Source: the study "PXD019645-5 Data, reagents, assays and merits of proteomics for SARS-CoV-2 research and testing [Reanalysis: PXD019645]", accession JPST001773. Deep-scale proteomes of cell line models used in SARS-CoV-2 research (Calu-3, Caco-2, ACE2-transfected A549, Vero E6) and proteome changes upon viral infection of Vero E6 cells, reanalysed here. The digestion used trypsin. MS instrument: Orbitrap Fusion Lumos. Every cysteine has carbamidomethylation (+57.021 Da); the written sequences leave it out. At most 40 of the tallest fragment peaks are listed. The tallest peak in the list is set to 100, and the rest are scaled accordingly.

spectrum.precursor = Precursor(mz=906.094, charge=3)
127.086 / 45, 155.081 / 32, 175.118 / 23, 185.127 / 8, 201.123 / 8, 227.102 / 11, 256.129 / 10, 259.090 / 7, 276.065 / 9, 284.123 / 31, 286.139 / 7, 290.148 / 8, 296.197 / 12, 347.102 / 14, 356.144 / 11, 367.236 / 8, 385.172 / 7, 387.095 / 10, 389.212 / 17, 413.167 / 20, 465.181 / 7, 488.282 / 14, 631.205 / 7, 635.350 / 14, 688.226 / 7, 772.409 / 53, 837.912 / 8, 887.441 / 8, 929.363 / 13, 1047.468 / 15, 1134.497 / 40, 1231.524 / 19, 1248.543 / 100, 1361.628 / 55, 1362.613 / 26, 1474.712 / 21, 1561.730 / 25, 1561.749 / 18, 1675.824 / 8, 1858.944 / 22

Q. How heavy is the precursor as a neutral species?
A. First m/z − 1.00728, then × 3: 2715.260 Da.

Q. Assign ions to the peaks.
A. 1248.543 y10, 1361.628 y11, 772.409 y6, 127.086 a2, 1134.497 y9, 155.081 b2, 284.123 b3, 175.118 y1, 1858.944 y16, 1474.712 y12, 413.167 b4, 1231.524 y10-NH3, 1561.749 y13, 389.212 y3, 1047.468 y8, 347.102 internal CDA, 488.282 y4, 635.350 y5, 929.363 b9, 227.102 internal PE, 356.144 internal PEE, 256.129 a3, 276.065 internal CD, 185.127 internal AL, 290.148 y2, 201.123 internal LS, 837.912 y14 2+, 887.441 y7, 385.172 a4, 286.139 internal DAV, 259.090 internal EE, 631.205 internal PEECD, 688.226 b6

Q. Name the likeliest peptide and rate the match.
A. {"GPEECDAVALLSLINSCDHFVVDR": "99%"}

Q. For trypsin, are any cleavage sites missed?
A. None present.

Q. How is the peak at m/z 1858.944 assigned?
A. The ion observed at m/z 1858.944 is y16. It represents the last 16 residues (ALLSLINSCDHFVVDR), charge 1+.

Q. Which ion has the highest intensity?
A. The peak at m/z 1248.543 is assigned to y10, which represents the last 10 residues (NSCDHFVVDR), charge 1+.

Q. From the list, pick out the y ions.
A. y1, y2, y3, y4, y5, y6, y7, y8, y9, y10, y11, y12, y13, y14 and y16.